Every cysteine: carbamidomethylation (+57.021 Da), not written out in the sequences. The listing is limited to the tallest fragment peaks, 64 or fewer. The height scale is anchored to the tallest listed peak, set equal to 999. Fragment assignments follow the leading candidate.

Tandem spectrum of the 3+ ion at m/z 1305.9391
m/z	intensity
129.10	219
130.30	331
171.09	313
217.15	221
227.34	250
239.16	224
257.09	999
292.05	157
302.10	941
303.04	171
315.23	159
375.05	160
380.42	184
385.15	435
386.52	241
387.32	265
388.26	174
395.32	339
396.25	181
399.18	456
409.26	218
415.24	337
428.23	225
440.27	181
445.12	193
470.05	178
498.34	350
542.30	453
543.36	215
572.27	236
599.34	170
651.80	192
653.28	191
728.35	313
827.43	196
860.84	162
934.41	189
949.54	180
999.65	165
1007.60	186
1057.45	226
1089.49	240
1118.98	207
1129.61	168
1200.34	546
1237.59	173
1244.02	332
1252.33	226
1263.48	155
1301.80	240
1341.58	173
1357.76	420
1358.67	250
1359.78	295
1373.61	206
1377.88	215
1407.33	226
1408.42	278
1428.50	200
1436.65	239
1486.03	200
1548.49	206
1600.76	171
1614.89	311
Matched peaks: b(3) = 302.10 | y(4) = 542.30 | y(11) = 1357.76 | b(5)-H2O = 498.34 | y(3) = 395.32 | b(4) = 415.24 | b(2) = 171.09 | y(5) = 728.35 | y(27)(2+) = 1614.89 | y(11) M+1 = 1358.67 | y(23)(2+) = 1407.33 | y(1)-H2O = 129.10 | y(4) M+1 = 543.36 | y(6) = 827.43 | y(16)(2+) = 1007.60 | b(6)-H2O = 599.34 | y(8) = 999.65
Hits:
1) VAMLTTADQDGTLNSRPMWNNEIDENGDVWFFTK, probability 0.90
Elemental formula: C171H255N45O57S2
Calculated monoisotopic mass: 3914.7880 Da
Explained intensity: 32%
Source protein: Putative general stress protein (BK022_09425, A0A1S1PA54)
Residues: 24-57
Taxon: Methylorubrum extorquens
Neutral mass: 3914.795 Da
Residues the ladder does not order: V1-A2, T5-A7, D8-G11, T12-M18, W19-I23, D24-N26, G27-D28, F32-K34

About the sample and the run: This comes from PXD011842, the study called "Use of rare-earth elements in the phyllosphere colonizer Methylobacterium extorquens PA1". Sample source (organism): Methylorubrum extorquens PA1. Sample details: strain: PA1; material: bacterial cells. Enzymatic digestion was performed using trypsin. Fragmentation was carried out by HCD, with Orbitrap Fusion as the instrument. Low-resolution MS/MS; allow 0.5 m/z on fragment masses.